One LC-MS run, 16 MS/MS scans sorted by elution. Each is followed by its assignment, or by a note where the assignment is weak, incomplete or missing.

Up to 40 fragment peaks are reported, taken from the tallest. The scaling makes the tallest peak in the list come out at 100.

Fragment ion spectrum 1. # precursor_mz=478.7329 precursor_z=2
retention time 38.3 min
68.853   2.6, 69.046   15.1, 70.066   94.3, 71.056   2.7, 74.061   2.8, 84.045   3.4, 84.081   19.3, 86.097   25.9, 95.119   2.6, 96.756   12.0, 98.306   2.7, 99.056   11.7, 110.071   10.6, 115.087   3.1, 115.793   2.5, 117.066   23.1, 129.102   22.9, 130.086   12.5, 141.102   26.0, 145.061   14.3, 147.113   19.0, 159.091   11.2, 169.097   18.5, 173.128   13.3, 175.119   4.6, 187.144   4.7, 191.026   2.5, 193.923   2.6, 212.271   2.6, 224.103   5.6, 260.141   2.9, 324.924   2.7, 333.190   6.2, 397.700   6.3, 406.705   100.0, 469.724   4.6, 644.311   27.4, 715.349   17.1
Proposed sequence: GSPASSHWK
Estimated confidence: very strong, 99%
Other possibilities: n/a
Chemical formula: C42H61N13O13
Mass error: +0.1 ppm
Peaks accounted for: y7++ 406.705 | imm(P) 70.066 | y5+ 644.311 | int PA-CO 141.102 | a2+ 117.066 | y1-H2O+ 129.102 | imm(K-NH3) 84.081 | y1+ 147.113 | int PA 169.097 | y6+ 715.349 | b2+ 145.061 | y1-NH3+ 130.086 | imm(W) 159.091 | imm(H) 110.071 | y7-H2O++ 397.700 | y2+ 333.190 | b3-H2O+ 224.103 | prec-H2O++ 469.724

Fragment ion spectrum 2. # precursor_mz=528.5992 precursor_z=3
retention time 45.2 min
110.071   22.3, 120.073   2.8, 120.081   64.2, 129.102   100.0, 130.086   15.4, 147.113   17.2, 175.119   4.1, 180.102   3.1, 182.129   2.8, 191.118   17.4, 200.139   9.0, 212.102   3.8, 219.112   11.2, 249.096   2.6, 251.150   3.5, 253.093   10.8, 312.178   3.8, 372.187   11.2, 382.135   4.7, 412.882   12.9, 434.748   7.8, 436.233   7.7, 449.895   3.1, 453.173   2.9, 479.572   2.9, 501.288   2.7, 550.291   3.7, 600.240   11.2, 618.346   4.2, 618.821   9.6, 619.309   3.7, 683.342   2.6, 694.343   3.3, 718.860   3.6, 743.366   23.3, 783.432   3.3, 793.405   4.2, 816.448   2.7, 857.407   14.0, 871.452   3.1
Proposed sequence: FAEHDIKPNQQEK
Estimated confidence: very strong, 99%
Other possibilities: n/a
Chemical formula: C69H106N20O23
Mass error: +1.1 ppm
Peaks accounted for: y1-H2O+ 129.102 | imm(F) 120.081 | y6+ 743.366 | imm(H) 110.071 | a2+ 191.118 | y1+ 147.113 | y1-NH3+ 130.086 | y10+++ 412.882 | b5+ 600.240 | b2+ 219.112 | y6++ 372.187 | int HD 253.093 | y10++ 618.821 | y7++ 436.233 | int EHD 382.135 | int PN 212.102 | y9++ 550.291 | y12++ 718.860 | y7+ 871.452 | y12+++ 479.572 | int AEHD 453.173 | y11++ 683.342

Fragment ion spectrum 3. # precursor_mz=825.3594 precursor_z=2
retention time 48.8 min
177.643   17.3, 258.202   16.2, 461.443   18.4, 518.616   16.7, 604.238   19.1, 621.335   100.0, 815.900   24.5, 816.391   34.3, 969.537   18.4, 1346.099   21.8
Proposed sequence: TGSDDGNTSGHPTFTR
Estimated confidence: weak, 60%
Other possibilities: n/a
Peaks accounted for: y5+ 621.335

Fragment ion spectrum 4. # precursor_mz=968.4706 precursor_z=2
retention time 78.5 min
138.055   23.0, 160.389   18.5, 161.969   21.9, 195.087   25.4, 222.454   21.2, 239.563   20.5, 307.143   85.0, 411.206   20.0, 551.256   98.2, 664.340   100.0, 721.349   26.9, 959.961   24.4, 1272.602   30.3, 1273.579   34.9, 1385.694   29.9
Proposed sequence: HGEQVLGPEQQQAQVC(cam)K
Estimated confidence: strong, 90%
Other possibilities: n/a
Chemical formula: C80H130N26O28S
Mass error: -0.1 ppm
Peaks accounted for: b6+ 664.340 | b5+ 551.256 | y2+ 307.143 | y11+ 1272.602 | y12+ 1385.694 | b2+ 195.087 | prec-NH3++ 959.961

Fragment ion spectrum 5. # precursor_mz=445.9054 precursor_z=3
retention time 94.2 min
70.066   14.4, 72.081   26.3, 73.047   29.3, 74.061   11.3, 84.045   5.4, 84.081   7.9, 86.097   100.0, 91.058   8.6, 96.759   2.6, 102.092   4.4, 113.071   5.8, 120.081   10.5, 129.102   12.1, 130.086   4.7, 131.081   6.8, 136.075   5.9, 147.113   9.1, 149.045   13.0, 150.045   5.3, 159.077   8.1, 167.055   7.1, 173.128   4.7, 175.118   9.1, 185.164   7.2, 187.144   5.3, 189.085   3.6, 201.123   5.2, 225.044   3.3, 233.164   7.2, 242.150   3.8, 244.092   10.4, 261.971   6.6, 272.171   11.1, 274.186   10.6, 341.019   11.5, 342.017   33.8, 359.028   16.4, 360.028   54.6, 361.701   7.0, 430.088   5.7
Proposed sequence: GTINEVPVHDVR
Estimated confidence: weak, 60%
Other possibilities: n/a
Peaks accounted for: imm(L/I) 86.097 | imm(V) 72.081 | imm(P) 70.066 | imm(T) 74.061 | y2+ 274.186 | y1+ 175.118 | b2+ 159.077 | y6++ 361.701 | a2+ 131.081 | imm(E-H2O) 84.045

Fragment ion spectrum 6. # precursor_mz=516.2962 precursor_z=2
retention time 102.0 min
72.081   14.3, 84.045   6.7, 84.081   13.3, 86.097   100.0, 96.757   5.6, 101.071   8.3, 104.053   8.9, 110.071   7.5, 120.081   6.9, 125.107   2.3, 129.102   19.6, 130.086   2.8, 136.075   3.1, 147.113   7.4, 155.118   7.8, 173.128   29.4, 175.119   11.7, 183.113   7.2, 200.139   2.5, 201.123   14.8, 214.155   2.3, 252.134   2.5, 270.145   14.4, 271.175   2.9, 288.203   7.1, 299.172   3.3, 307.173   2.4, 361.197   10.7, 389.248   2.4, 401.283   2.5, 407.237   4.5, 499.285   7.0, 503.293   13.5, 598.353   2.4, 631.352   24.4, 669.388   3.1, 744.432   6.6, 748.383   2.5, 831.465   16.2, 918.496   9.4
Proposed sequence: LSSLQNTLR
Estimated confidence: very strong, 99%
Other possibilities: n/a
Chemical formula: C43H78N14O15
Mass error: +0.7 ppm
Peaks accounted for: imm(L/I) 86.097 | a2+ 173.128 | y5+ 631.352 | y7+ 831.465 | b2+ 201.123 | b3-H2O+ 270.145 | y4+ 503.293 | y1+ 175.119 | y8+ 918.496 | imm(Q) 101.071 | b2-H2O+ 183.113 | y2+ 288.203 | imm(Q-NH3) 84.045 | y6+ 744.432 | y7-H2O++ 407.237 | y2-NH3+ 271.175 | y3+ 389.248 | y5-H2O++ 307.173

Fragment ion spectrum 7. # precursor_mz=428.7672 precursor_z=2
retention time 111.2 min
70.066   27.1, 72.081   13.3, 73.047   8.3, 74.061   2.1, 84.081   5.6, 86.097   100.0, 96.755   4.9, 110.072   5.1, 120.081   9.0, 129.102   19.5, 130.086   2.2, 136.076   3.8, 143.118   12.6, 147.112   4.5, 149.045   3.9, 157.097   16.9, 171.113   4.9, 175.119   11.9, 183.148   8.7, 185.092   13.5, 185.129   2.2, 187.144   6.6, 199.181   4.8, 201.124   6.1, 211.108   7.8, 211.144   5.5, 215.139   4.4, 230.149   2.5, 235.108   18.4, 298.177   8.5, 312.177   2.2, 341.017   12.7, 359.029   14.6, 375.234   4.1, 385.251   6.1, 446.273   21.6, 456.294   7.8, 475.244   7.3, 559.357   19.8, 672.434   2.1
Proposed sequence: SPIIAVTR
Estimated confidence: very strong, 99%
Other possibilities: n/a
Chemical formula: C38H69N11O11
Mass error: +2.4 ppm
Peaks accounted for: imm(L/I) 86.097 | imm(P) 70.066 | y4+ 446.273 | y5+ 559.357 | a2+ 157.097 | b2+ 185.092 | imm(V) 72.081 | int AV-CO 143.118 | y1+ 175.119 | int PI-CO 183.148 | b3+ 298.177 | y7++ 385.251 | int VT 201.124 | int PI 211.144 | int AV 171.113 | y3+ 375.234 | int IA 185.129 | imm(T) 74.061 | y6+ 672.434

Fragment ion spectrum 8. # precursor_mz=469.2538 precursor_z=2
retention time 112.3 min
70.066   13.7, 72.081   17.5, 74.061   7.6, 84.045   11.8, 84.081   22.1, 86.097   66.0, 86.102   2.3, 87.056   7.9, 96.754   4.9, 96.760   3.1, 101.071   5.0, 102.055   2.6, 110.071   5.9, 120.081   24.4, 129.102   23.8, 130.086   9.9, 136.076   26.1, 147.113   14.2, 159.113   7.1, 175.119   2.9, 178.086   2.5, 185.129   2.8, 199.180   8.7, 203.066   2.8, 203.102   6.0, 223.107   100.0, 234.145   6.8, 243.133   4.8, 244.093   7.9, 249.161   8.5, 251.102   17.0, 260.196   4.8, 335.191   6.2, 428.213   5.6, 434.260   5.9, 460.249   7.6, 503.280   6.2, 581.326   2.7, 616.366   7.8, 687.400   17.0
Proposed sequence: SYALDQIK
Estimated confidence: very strong, 99%
Other possibilities: n/a
Chemical formula: C42H68N10O14
Mass error: +1.5 ppm
Peaks accounted for: a2+ 223.107 | imm(L/I) 86.097 | imm(Y) 136.076 | y1-H2O+ 129.102 | imm(K-NH3) 84.081 | y6+ 687.400 | b2+ 251.102 | y1+ 147.113 | imm(Q-NH3) 84.045 | y1-NH3+ 130.086 | int DQ 244.093 | y5+ 616.366 | prec-H2O++ 460.249 | y4+ 503.280 | int ALDQ 428.213 | imm(Q) 101.071 | y2+ 260.196 | int AL 185.129

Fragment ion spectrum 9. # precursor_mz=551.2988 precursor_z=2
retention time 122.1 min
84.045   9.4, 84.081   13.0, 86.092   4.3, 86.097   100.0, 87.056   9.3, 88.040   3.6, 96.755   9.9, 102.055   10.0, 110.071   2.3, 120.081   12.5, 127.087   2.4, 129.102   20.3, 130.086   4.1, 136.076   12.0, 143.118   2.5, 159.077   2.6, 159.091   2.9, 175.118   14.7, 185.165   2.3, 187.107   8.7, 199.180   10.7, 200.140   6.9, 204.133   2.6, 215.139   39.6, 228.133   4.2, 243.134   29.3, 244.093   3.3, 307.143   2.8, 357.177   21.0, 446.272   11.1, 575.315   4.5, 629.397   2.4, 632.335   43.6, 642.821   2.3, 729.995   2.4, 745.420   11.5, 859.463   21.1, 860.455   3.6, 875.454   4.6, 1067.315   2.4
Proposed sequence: LENLGESALR
Estimated confidence: very strong, 99%
Other possibilities: n/a
Chemical formula: C46H80N14O17
Mass error: +0.4 ppm
Peaks accounted for: imm(L/I) 86.097 | y6+ 632.335 | a2+ 215.139 | b2+ 243.134 | y8+ 859.463 | b3+ 357.177 | y1+ 175.118 | y7+ 745.420 | y4+ 446.272 | imm(E) 102.055 | imm(E-H2O) 84.045 | imm(N) 87.056 | int NL-CO 200.140 | y5+ 575.315 | int NL 228.133 | int EN 244.093 | int SA 159.077

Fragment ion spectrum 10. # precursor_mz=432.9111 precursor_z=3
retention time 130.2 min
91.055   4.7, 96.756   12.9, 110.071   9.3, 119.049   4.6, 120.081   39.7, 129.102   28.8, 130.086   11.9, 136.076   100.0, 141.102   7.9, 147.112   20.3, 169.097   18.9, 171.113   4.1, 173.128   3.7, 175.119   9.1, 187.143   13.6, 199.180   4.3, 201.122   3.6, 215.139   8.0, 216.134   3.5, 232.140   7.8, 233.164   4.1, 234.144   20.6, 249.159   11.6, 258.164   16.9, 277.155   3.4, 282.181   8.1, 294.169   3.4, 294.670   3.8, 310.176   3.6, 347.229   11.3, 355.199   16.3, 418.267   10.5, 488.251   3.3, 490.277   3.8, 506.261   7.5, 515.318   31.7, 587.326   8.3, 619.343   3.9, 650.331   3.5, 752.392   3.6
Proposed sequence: YDKVLYPALSK
Estimated confidence: very strong, 99%
Other possibilities: n/a
Chemical formula: C62H97N13O17
Mass error: -0.8 ppm
Peaks accounted for: imm(Y) 136.076 | y5+ 515.318 | y1-H2O+ 129.102 | y2+ 234.144 | y1+ 147.112 | int PA 169.097 | y5++ 258.164 | y1-NH3+ 130.086 | y5-H2O++ 249.159 | y3+ 347.229 | y4+ 418.267 | int PAL 282.181 | int PA-CO 141.102 | b4+ 506.261 | b5+ 619.343 | b5++ 310.176 | y4-NH3++ 201.122 | y2-H2O+ 216.134 | int LY 277.155 | b4-H2O+ 488.251

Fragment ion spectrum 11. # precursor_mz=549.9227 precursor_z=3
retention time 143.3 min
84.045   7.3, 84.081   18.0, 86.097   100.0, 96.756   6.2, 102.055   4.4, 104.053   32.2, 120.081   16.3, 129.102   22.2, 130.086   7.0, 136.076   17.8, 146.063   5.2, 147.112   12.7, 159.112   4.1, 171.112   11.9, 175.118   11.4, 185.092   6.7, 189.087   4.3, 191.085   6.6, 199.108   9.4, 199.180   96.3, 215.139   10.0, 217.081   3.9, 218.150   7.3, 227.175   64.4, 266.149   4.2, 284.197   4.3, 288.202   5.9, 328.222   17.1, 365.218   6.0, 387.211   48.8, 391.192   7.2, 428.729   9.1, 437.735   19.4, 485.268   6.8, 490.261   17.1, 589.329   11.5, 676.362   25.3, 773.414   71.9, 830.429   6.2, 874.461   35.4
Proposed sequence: MSESDEYKDVVFAK
Estimated confidence: strong, 90%
Other possibilities: n/a
Chemical formula: C72H110N16O26S
Mass error: -2.1 ppm
Peaks accounted for: imm(M) 104.053 | y1-H2O+ 129.102 | imm(K-NH3) 84.081 | imm(Y) 136.076 | imm(F) 120.081 | y1+ 147.112 | y2+ 218.150 | imm(E-H2O) 84.045 | y1-NH3+ 130.086 | y8++ 485.268 | a2+ 191.085 | y3+ 365.218 | imm(E) 102.055
Further peaks fit a co-eluting peptide: LITPSVVSER, charge 2, m/z 550.82; its peaks: y1+ 175.118 | b2+ 227.175 | b3+ 328.222 | y3+ 391.192 | y4+ 490.261 | y5+ 589.329 | y6+ 676.362 | y7+ 773.414 | y8+ 874.461

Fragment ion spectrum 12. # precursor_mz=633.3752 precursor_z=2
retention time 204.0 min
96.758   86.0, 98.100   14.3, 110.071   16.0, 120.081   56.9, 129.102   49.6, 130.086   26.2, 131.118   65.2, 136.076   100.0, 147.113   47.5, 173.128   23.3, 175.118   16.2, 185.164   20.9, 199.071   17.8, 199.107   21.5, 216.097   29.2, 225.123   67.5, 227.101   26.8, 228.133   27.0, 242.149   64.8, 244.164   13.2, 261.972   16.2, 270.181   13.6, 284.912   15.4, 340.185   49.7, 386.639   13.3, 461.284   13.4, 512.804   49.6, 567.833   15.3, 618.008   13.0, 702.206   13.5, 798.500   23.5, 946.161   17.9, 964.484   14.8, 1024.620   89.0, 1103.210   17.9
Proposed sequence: IQPELITLNPK
Estimated confidence: strong, 90%
Other possibilities: n/a
Chemical formula: C58H100N14O17
Mass error: -2.6 ppm
Peaks accounted for: b2-NH3+ 225.123 | b2+ 242.149 | int PEL 340.185 | y9++ 512.804 | y1-H2O+ 129.102 | y1+ 147.113 | y1-NH3+ 130.086 | y7+ 798.500 | y10-H2O++ 567.833 | y2+ 244.164

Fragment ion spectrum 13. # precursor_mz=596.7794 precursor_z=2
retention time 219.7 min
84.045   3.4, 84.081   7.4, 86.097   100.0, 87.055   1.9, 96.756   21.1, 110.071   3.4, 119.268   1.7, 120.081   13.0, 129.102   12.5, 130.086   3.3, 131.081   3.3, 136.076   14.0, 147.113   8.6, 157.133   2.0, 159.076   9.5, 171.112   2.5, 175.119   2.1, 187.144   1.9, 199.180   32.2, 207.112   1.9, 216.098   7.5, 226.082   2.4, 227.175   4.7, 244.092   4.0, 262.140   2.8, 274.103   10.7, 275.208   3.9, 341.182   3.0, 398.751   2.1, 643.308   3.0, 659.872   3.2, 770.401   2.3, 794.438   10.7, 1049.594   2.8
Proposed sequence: TGDYIFSFDK
Estimated confidence: very strong, 99%
Other possibilities: n/a
Chemical formula: C56H77N11O18
Mass error: -0.5 ppm
Peaks accounted for: imm(L/I) 86.097 | imm(Y) 136.076 | imm(F) 120.081 | y1-H2O+ 129.102 | b3+ 274.103 | b2+ 159.076 | y1+ 147.113 | imm(K-NH3) 84.081 | y1-NH3+ 130.086 | a2+ 131.081 | y5+ 643.308 | y2+ 262.140

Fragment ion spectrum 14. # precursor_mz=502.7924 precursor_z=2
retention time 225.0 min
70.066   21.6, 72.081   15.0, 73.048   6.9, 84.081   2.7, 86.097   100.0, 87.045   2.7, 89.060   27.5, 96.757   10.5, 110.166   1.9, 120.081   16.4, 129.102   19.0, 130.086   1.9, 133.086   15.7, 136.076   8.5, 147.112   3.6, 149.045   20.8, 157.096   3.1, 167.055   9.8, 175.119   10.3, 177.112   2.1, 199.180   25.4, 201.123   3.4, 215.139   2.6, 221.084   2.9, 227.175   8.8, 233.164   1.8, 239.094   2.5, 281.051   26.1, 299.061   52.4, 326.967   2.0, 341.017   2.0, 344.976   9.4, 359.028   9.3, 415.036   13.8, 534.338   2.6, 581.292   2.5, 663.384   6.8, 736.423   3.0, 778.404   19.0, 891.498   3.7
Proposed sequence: ILDEFVIR
Estimated confidence: very strong, 99%
Other possibilities: n/a
Chemical formula: C47H77N11O13
Mass error: +0.0 ppm
Peaks accounted for: imm(L/I) 86.097 | a2+ 199.180 | y6+ 778.404 | imm(F) 120.081 | imm(V) 72.081 | y1+ 175.119 | b2+ 227.175 | y5+ 663.384 | y7+ 891.498 | y4+ 534.338

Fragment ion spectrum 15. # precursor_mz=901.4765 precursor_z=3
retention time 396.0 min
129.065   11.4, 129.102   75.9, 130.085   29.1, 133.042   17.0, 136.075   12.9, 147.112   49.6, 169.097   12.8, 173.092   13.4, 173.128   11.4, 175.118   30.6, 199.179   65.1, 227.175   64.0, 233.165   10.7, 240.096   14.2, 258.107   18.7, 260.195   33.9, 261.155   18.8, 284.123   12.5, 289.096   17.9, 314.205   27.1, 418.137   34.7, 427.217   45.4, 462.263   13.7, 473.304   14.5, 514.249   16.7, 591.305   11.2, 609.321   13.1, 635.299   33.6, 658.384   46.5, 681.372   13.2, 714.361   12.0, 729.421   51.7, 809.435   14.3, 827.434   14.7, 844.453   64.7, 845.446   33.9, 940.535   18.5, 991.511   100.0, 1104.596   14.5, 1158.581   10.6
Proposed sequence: ILSPTLDSLLC(cam)QEQLFDAGQNVIK
Estimated confidence: strong, 90%
Other possibilities: n/a
Chemical formula: C119H196N30O39S
Mass error: +3.0 ppm
Peaks accounted for: y9+ 991.511 | y1-H2O+ 129.102 | a2+ 199.179 | y8+ 844.453 | b2+ 227.175 | y7+ 729.421 | y1+ 147.112 | y6+ 658.384 | int PTLD 427.217 | int C(cam)QE 418.137 | y2+ 260.195 | y1-NH3+ 130.085 | b3+ 314.205 | int QE 258.107 | b9+ 940.535 | int C(cam)Q 289.096 | imm(C(cam)) 133.042 | int PTLDS 514.249 | y4+ 473.304 | y10+ 1104.596 | b8-H2O+ 809.435 | int QE-H2O 240.096 | int AG 129.065

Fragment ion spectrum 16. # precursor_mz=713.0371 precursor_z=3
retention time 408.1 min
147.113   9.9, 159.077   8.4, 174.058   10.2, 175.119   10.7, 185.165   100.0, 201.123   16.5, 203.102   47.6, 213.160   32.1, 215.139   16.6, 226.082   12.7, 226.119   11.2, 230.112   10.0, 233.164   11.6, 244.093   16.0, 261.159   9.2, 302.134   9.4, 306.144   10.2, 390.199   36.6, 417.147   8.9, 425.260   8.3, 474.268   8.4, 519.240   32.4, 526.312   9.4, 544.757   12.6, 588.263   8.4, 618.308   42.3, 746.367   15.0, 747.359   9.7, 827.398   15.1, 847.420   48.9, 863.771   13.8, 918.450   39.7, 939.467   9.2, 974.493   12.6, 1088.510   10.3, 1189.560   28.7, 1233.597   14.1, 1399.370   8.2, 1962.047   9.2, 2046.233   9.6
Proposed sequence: IVGGFISMVSDLATQVENEK
Estimated confidence: strong, 90%
Other possibilities: n/a
Chemical formula: C93H153N23O32S
Mass error: +5.7 ppm
Peaks accounted for: a2+ 185.165 | y7+ 847.420 | y5+ 618.308 | y8+ 918.450 | y3+ 390.199 | y4+ 519.240 | b2+ 213.160 | int IS 201.123 | int EN 244.093 | y6+ 746.367 | y11+ 1233.597 | int EN-H2O 226.082 | int FI-CO 233.164 | int TQ 230.112 | y1+ 147.113 | int VSD 302.134 | int FI 261.159 | b5+ 474.268

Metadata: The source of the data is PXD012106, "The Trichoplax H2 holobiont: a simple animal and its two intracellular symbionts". Sample origin: Trichoplax sp. H2. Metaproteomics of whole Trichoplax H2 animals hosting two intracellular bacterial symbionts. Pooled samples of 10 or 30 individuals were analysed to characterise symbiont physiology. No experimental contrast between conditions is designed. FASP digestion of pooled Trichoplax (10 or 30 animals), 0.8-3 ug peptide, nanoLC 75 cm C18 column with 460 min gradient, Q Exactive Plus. Experimental condition: material: whole animals. Protease for the digest: trypsin. The experiment used HCD for fragmentation.